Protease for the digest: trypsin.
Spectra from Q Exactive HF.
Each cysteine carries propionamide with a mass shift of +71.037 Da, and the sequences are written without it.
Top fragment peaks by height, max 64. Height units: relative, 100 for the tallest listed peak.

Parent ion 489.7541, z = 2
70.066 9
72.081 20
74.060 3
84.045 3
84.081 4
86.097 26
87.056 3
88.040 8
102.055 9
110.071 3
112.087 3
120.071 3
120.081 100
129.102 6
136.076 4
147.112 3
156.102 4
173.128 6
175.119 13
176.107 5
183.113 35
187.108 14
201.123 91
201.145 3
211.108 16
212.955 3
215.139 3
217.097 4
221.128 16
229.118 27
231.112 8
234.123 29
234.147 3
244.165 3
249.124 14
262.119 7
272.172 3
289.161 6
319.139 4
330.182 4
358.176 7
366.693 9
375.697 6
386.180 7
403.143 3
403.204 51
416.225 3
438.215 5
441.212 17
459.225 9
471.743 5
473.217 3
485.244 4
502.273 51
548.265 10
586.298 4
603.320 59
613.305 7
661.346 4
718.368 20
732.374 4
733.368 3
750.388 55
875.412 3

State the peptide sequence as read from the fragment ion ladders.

Given a precursor m/z of 489.7541 and a charge of 2+, the neutral mass equals 977.494 Da.

Stepping through the y ions from the C-terminus, beginning from water plus a proton (19.018):
y1 175.119: +156.101 = R
y2 289.161: +114.042 = N
y3 403.204: +114.043 = N
y4 502.273: +99.069 = V
y5 603.320: +101.047 = T
y6 750.388: +147.068 = F
From: last y ion; to: whole peptide (MH+); difference: 228.11 = a gap that fits D + L/I, or E + V, or M + P (order open)

From these steps alone: <gap 228.11>FTVNNR.

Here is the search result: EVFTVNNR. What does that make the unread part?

Gap 228.11 -> EV (228.111)
Whole peptide: calculated 977.493 Da, measured 977.494.

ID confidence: confident, 99%
Ion assignments: 175.119 y1 | 289.161 y2 | 403.204 y3 | 502.273 y4 | 603.320 y5 | 750.388 y6 | 375.697 y6^2+ | 229.118 b2 | 386.180 y3-NH3 | 485.244 y4-NH3 | 586.298 y5-NH3 | 732.374 y6-H2O | 733.368 y6-NH3 | 366.693 y6-H2O^2+ | 416.225 y7-H2O^2+ | 211.108 b2-H2O | 358.176 b3-H2O | 459.225 b4-H2O | 102.055 a1 | 201.123 a2 | 221.128 int. FT-CO | 231.112 int. FT-H2O | 249.124 int. FT | 72.081 imm. V | 74.060 imm. T | 84.045 imm. E-H2O | 87.056 imm. N | 112.087 imm. R-NH3 | 120.081 imm. F
Likely also present: NFGLGEQSK, charge 2, m/z 490.24; its peaks: 147.112 y1 | 234.147 y2 | 262.119 b2 | 319.139 b3 | 548.265 y5 | 661.346 y6 | 718.368 y7